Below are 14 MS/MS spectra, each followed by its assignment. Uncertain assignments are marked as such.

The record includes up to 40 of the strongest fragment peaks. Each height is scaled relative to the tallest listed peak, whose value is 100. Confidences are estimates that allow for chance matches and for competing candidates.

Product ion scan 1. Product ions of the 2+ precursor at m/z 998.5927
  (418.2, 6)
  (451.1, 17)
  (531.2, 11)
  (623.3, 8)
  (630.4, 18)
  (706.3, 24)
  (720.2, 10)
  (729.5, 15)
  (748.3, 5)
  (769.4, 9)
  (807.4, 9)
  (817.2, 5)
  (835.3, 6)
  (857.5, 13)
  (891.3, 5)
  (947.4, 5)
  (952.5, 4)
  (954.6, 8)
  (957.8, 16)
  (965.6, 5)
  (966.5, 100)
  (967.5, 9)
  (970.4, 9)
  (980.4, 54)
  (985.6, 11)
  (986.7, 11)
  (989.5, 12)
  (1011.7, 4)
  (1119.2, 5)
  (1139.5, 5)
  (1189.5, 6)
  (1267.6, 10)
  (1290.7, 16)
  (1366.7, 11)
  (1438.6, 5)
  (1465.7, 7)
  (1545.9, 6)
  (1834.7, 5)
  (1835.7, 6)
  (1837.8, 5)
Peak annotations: y1+ at 451.1 | y4+ at 706.3 | y5+ at 807.4 | y6+ at 954.6 | y7+ at 1011.7 | y8+ at 1139.5 | y9+ at 1267.6 | y10+ at 1366.7 | y11+ at 1465.7 | b1+ at 418.2 | b2+ at 531.2 | b3+ at 630.4 | b4+ at 729.5 | b5+ at 857.5 | b6+ at 985.6 | b8+ at 1189.5 | b9+ at 1290.7 | b12+ at 1545.9 | precursor-H2O++ at 989.5
Best match: (tmtpro)-LIVVQQGM(ox)TPSAK(tmtpro) (0.99)
Elemental formula: C76[13C]14H156N18[15N]4O25S; Monoisotopic mass: 1995.1684 Da; Taxon: Mus musculus; Residues whose order the peaks leave open: P10-A12

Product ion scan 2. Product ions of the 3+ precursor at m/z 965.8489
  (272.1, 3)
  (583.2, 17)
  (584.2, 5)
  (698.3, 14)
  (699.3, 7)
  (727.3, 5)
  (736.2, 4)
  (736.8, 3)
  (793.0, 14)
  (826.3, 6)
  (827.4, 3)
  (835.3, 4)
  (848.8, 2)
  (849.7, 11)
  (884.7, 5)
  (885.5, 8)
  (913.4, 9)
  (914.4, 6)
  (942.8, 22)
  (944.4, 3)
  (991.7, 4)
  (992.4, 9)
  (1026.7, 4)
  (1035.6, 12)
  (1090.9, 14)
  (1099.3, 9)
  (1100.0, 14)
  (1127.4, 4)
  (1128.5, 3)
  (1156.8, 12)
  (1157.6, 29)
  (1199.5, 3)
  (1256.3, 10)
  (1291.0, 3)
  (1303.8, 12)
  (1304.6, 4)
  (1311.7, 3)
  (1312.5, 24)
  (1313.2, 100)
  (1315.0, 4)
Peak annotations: y2+ at 272.1 | y5+ at 583.2 | y6+ at 698.3 | y7+ at 826.3 | y8+ at 913.4 | y10+ at 1127.4 | y12+ at 1311.7 | b11++ at 793.0 | b12++ at 849.7 | b14++ at 942.8 | b15++ at 992.4 | b16++ at 1035.6 | b17++ at 1100.0 | b18++ at 1157.6 | b20++ at 1256.3 | b21++ at 1312.5 | b16-H2O++ at 1026.7 | b21-H2O++ at 1303.8 | b17-H2O++ or b17-NH3++ at 1090.9 | y5+ M+1 at 584.2 | y6+ M+1 at 699.3 | y7+ M+1 at 827.4 | y8+ M+1 at 914.4
Best match: (tmtpro)-ITHEVDELTQ(deam)IIADVSQDPTLPR (0.70)

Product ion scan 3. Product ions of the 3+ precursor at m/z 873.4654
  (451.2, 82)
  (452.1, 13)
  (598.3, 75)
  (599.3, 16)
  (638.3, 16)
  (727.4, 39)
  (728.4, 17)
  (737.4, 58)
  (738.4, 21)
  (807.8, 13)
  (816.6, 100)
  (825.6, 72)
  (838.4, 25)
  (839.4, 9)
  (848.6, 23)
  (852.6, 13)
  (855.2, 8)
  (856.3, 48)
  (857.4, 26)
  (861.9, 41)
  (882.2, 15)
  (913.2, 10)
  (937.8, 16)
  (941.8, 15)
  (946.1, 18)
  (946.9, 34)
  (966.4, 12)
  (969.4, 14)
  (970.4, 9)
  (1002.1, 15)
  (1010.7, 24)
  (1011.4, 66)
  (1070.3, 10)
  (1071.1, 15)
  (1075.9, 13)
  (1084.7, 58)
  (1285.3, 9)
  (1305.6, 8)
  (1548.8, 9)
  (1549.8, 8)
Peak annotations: y1+ at 451.2 | y2+ at 598.3 | y3+ at 727.4 | y4+ at 856.3 | y5+ at 969.4 | y13++ at 941.8 | b3+ at 638.3 | b4+ at 737.4 | b5+ at 838.4 | b6+ at 966.4 | b9+ at 1305.6 | b11+ at 1548.8 | b12++ at 825.6 | b14++ at 946.9 | b15++ at 1011.4 | b16++ at 1084.7 | b12-H2O++ at 816.6 | b15-H2O++ at 1002.1 | b14-H2O++ or b14-NH3++ at 937.8 | b16-H2O++ or b16-NH3++ at 1075.9 | y1+ M+1 at 452.1 | y2+ M+1 at 599.3 | y3+ M+1 at 728.4 | b4+ M+1 at 738.4 | b5+ M+1 at 839.4 | y4+ M+1 at 857.4 | y5+ M+1 at 970.4 | b11+ M+1 at 1549.8
Best match: (tmtpro)-GYLVTQD(-h2o)ELDQTLEEFK(tmtpro) (0.40) or (tmtpro)-GYLVTQDE(-h2o)LDQTLEEFK(tmtpro) (0.20) or (tmtpro)-GYLVTQDELD(-h2o)QTLEEFK(tmtpro) (0.15) or (tmtpro)-GYLVT(-h2o)QDELDQTLEEFK(tmtpro) (0.10)
The fragments leave the site open.
Taxon: Mus musculus

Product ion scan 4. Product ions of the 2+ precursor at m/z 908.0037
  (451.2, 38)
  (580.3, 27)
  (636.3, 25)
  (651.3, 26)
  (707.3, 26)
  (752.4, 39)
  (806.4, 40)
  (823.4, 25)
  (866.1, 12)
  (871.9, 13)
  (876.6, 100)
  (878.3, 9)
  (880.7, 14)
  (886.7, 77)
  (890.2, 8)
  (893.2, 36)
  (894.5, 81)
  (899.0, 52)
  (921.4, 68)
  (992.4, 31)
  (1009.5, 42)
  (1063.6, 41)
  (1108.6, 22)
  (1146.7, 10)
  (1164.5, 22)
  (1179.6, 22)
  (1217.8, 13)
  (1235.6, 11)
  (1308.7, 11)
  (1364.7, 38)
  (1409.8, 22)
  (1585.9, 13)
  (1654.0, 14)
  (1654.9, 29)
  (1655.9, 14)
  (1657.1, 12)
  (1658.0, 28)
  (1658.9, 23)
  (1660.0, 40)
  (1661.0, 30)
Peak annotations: y1+ at 451.2 | y2+ at 580.3 | y3+ at 651.3 | y4+ at 752.4 | y5+ at 823.4 | y6+ at 894.5 | y7+ at 1009.5 | y8+ at 1108.6 | y9+ at 1179.6 | y10+ at 1308.7 | y11+ at 1409.8 | b3+ at 636.3 | b4+ at 707.3 | b5+ at 806.4 | b6+ at 921.4 | b7+ at 992.4 | b8+ at 1063.6 | b9+ at 1164.5 | b10+ at 1235.6 | b11+ at 1364.7 | b9-H2O+ at 1146.7 | precursor-H2O++ at 899.0
Best match: (tmtpro)-TTEAVDAATAEK(tmtpro) (0.99)
Elemental formula: C65[13C]14H133N15[15N]4O28; Monoisotopic mass: 1813.9919 Da; Taxon: Streptococcus sp.; Residues whose order the peaks leave open: none

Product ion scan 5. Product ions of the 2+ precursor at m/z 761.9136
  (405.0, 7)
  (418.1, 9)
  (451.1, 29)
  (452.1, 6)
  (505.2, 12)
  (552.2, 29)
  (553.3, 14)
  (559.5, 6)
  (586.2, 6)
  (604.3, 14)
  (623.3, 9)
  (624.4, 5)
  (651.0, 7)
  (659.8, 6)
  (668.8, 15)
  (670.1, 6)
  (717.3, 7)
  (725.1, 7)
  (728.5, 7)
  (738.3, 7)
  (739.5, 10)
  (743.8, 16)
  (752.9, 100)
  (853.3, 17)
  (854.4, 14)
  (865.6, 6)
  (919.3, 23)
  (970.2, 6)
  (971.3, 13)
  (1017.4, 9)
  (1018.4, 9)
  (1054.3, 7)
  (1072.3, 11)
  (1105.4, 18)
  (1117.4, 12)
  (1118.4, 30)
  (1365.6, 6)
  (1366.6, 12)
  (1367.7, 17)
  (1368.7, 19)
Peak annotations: none made
Best match: unidentified

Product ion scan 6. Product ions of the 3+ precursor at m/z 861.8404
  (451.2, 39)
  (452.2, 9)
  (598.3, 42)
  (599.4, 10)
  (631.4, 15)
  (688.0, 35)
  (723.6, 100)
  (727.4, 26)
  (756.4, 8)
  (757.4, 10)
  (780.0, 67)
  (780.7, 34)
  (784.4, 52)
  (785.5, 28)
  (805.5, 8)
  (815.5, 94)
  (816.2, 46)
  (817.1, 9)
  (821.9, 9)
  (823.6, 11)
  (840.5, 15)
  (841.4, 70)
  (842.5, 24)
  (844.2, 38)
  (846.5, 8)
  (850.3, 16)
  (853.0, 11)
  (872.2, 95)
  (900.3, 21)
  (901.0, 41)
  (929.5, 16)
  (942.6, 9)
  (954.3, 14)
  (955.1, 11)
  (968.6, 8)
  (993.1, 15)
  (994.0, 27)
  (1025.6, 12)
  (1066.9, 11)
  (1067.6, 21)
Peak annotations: y1+ at 451.2 | y2+ at 598.3 | y3+ at 727.4 | y4+ at 784.4 | y5+ at 841.4 | y6+ at 954.3 | y7+ at 1025.6 | y13++ at 821.9 | b4+ at 756.4 | b6+ at 942.6 | b9++ at 631.4 | b10++ at 688.0 | b11++ at 723.6 | b12++ at 780.0 | b13++ at 815.5 | b14++ at 872.2 | b15++ at 901.0 | b16++ at 929.5 | b17++ at 994.0 | y1+ M+1 at 452.2 | y2+ M+1 at 599.4 | y4+ M+1 at 785.5 | y5+ M+1 at 842.5
Best match: (tmtpro)-PQILSVFGDIALAIGGEFK(tmtpro) (0.99)
Elemental formula: C109[13C]14H197N23[15N]4O32; Monoisotopic mass: 2582.4969 Da; Taxon: Mus musculus; Residues whose order the peaks leave open: P1-L4, S5-V6, F7-D9

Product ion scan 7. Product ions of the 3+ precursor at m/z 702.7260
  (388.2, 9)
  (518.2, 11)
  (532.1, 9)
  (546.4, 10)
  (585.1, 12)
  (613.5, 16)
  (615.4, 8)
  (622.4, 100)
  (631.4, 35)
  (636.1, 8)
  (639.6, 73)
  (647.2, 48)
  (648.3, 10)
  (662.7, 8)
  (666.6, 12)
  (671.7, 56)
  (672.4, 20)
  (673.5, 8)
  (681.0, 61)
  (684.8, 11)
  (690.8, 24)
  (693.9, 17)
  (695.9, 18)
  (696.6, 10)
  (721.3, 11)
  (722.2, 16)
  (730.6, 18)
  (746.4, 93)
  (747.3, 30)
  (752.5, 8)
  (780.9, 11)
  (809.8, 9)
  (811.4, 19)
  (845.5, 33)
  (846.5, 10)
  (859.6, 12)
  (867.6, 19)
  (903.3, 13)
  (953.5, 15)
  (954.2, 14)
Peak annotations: y4+ at 518.2 | y5+ at 647.2 | y6+ at 746.4 | y7+ at 845.5 | y8++ at 639.6 | y9++ at 695.9 | y10++ at 752.5 | y11++ at 809.8 | y12++ at 867.6 | y13++ at 903.3 | y14++ at 953.5 | b9++ at 631.4 | b10++ at 681.0 | b11++ at 730.6 | b13++ at 859.6 | b6-H2O+ at 585.1 | b8-H2O+ at 811.4 | b9-H2O++ at 622.4 | y5+ M+1 at 648.3 | y6+ M+1 at 747.3 | y7+ M+1 at 846.5
Best match: EATADDLIK(tmtpro)VVEELTR (0.99)
Elemental formula: C85[13C]7H157N21[15N]2O32; Monoisotopic mass: 2105.1541 Da; Taxon: Mus musculus; Residues whose order the peaks leave open: E1-A2, L14-R16

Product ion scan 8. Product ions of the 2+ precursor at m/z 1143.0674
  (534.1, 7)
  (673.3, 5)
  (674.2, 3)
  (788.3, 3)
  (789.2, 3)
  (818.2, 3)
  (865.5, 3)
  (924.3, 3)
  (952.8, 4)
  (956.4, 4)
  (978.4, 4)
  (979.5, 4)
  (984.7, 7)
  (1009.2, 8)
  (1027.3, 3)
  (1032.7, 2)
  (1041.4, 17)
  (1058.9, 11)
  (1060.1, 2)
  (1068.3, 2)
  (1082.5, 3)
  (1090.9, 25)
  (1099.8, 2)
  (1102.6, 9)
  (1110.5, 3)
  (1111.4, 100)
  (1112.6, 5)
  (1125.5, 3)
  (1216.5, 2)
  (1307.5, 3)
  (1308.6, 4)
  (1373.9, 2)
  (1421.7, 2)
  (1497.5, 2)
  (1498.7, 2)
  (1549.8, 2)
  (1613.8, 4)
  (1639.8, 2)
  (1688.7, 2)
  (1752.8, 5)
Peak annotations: y7+ at 788.3 | y12+ at 1307.5 | b2+ at 534.1 | b5+ at 865.5 | b6+ at 978.4 | b11+ at 1497.5 | b11+ M+1 at 1498.7
Best match: (tmtpro)-NDIFAIGSLM(ox)DDYLGLVS with a sodium ion in place of a proton (+21.982 Da); the site is not settled (0.40)

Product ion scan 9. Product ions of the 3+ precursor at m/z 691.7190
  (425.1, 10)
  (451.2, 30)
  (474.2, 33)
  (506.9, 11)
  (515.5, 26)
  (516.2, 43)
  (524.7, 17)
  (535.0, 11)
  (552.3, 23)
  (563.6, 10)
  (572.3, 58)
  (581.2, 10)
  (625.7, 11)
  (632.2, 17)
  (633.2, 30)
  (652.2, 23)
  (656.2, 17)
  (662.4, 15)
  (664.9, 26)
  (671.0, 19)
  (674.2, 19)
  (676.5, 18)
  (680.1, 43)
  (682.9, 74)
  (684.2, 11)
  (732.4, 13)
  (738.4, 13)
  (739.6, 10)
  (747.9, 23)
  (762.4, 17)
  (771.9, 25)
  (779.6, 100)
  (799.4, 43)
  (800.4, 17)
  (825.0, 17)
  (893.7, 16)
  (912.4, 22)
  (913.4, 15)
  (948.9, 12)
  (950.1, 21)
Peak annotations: y3+ at 425.1 | y5+ at 652.2 | y6+ at 799.4 | y7+ at 912.4 | y11++ at 656.2 | b3+ at 633.2 | b4+ at 762.4 | b6++ at 474.2 | b7++ at 524.7 | b8++ at 581.2 | b12++ at 825.0 | b13++ at 893.7 | b14++ at 950.1 | b8-H2O++ at 572.3 | y6+ M+1 at 800.4 | y7+ M+1 at 913.4
Best match: (tmtpro)-QAQ(deam)ENATLLFNIHLR (0.60) or (tmtpro)-Q(deam)AQENATLLFNIHLR (0.35)
The fragments leave the site open.
Taxon: Mus musculus

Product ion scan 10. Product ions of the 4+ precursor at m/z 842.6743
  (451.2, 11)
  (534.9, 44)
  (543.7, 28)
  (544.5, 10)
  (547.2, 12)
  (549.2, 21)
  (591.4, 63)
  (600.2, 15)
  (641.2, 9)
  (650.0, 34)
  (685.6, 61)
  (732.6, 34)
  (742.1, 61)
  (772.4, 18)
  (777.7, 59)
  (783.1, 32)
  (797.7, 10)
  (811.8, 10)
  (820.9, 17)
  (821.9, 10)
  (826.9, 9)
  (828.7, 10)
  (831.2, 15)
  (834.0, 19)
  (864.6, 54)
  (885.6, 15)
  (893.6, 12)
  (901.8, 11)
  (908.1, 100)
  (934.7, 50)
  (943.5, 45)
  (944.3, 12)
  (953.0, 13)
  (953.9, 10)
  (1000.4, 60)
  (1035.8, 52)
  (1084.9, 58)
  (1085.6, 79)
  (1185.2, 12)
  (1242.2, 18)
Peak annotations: y4+ at 549.2 | y13++ at 783.1 | y14++ at 864.6 | y15++ at 908.1 | y16++ at 943.5 | y17++ at 1000.4 | y18++ at 1035.8 | y19++ at 1084.9 | y21++ at 1185.2 | y22++ at 1242.2 | b2+ at 547.2 | b5+ at 772.4 | b6+ at 885.6 | b14++ at 820.9 | b16++ at 953.0 | b15-H2O++ at 893.6
Best match: (tmtpro)-ELPAGINSIVAIASYTGYNQEDSVIM(ox)NR, carrying a sodium ion in place of a proton (+21.982 Da) at an undetermined site (0.40)

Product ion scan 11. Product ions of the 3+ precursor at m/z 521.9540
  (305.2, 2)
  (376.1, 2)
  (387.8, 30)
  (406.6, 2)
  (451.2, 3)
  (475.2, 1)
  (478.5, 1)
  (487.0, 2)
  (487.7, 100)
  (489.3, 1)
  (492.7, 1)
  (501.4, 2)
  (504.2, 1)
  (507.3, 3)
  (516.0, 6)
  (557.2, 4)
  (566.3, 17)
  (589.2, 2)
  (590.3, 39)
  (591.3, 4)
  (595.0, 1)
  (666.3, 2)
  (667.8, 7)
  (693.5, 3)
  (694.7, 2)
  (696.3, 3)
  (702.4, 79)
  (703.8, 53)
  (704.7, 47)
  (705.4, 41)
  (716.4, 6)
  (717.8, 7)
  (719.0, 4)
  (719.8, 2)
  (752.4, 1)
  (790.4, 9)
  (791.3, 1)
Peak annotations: y1+ at 451.2 | y6++ at 487.7 | b3+ at 590.3 | b5++ at 406.6 | b8++ at 557.2 | b3+ M+1 at 591.3
Best match: (tmtpro)-AVDAETAEK(tmtpro) + a sodium ion in place of a proton (+21.982 Da) (site open) (0.90)
Taxon: Streptococcus sp.

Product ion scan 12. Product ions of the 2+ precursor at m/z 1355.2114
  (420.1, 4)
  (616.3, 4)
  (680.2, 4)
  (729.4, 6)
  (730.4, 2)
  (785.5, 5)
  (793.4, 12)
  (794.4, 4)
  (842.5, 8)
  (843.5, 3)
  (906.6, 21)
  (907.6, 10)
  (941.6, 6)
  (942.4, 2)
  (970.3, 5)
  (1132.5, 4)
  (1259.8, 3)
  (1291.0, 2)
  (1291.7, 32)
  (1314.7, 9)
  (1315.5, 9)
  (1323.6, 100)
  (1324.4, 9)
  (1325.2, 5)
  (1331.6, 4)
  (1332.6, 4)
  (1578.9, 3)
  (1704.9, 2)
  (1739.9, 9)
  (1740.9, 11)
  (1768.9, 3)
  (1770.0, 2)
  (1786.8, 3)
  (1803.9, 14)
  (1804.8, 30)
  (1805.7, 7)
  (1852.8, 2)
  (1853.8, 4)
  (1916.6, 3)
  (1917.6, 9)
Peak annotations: y4+ at 785.5 | y6+ at 941.6 | y14+ at 1803.9 | b1+ at 420.1 | b3+ at 680.2 | b4+ at 793.4 | b5+ at 906.6 | b7+ at 1132.5 | b13+ at 1768.9 | y14-NH3+ at 1786.8 | a13+ at 1740.9 | b4+ M+1 at 794.4 | b5+ M+1 at 907.6 | y6+ M+1 at 942.4 | b13+ M+1 at 1770.0
Best match: (tmtpro)-DM(ox)IILPEM(diox)VGSMVGVYNGK(tmtpro) (0.30) or (tmtpro)-DM(ox)IILPEMVGSM(diox)VGVYNGK(tmtpro) (0.10)
The fragments leave the site open.

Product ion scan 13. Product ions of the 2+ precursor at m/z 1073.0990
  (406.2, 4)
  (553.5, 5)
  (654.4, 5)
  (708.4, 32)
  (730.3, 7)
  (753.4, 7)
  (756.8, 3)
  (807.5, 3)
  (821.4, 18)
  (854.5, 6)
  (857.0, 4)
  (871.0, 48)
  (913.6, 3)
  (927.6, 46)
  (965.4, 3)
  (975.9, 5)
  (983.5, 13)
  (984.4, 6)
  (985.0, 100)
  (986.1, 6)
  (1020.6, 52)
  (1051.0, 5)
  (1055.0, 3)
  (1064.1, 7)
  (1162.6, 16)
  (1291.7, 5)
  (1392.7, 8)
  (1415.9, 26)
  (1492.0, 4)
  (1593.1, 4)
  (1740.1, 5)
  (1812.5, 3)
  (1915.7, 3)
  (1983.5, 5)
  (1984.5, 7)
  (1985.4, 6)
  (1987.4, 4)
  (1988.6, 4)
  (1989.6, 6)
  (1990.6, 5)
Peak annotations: y7+ at 730.3 | y8+ at 1162.6 | y9+ at 1291.7 | y10+ at 1392.7 | y13+ at 1740.1 | b1+ at 406.2 | b3+ at 654.4 | b4+ at 753.4 | b5+ at 854.5 | b6+ at 983.5 | b7+ at 1415.9 | b7++ at 708.4 | b9++ at 821.4 | b11++ at 927.6 | b12++ at 985.0 | b13++ at 1020.6 | b6-H2O+ at 965.4 | precursor-H2O++ at 1064.1 | b6+ M+1 at 984.4
Best match: (tmtpro)-TFTVTEK(tmtpro)PEVIDAS (0.99)
Elemental formula: C84[13C]14H159N17[15N]4O31; Monoisotopic mass: 2144.1862 Da; Taxon: Streptococcus sp.; Residues whose order the peaks leave open: F2-T3, P8-E9, V10-I11

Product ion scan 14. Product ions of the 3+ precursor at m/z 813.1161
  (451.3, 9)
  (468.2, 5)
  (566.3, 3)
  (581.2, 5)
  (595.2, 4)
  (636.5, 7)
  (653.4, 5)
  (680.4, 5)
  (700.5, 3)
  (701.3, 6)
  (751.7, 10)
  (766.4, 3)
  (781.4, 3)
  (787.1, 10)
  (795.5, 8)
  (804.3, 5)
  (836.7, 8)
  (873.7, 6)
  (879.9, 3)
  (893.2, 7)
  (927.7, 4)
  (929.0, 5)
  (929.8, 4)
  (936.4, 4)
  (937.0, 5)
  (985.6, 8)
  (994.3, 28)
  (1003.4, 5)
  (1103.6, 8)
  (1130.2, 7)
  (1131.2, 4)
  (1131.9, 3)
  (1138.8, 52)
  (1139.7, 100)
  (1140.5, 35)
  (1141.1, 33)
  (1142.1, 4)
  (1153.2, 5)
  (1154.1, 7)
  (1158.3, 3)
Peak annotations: y1+ at 451.3 | y2+ at 566.3 | y3+ at 653.4 | y4+ at 766.4 | y14++ at 929.0 | y15++ at 985.6 | b1+ at 468.2 | b3+ at 680.4 | b10++ at 751.7 | b11++ at 787.1 | b12++ at 836.7 | b13++ at 893.2 | b15++ at 994.3
Best match: (tmtpro)-YLVEVEELAEAVLSDK(tmtpro) with a sodium ion in place of a proton (+21.982 Da) (unlocalised) (0.90)
Taxon: Mus musculus

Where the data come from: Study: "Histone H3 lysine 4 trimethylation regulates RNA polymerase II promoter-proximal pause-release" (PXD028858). The sample was sourced from Mus musculus. Recorded for this sample: strain: E14 embryonic stem cells, DPY30-mAID; material: cells; extract: immunoprecipitate; mixed conditions: vehicle (DMSO) 0 h and auxin 8 h; anti-RNA polymerase II and IgG control pull-downs. Protein cleavage by trypsin. Which instrument and fragmentation? Orbitrap Fusion Lumos and CID. Fragment m/z values are accurate only to about 0.5.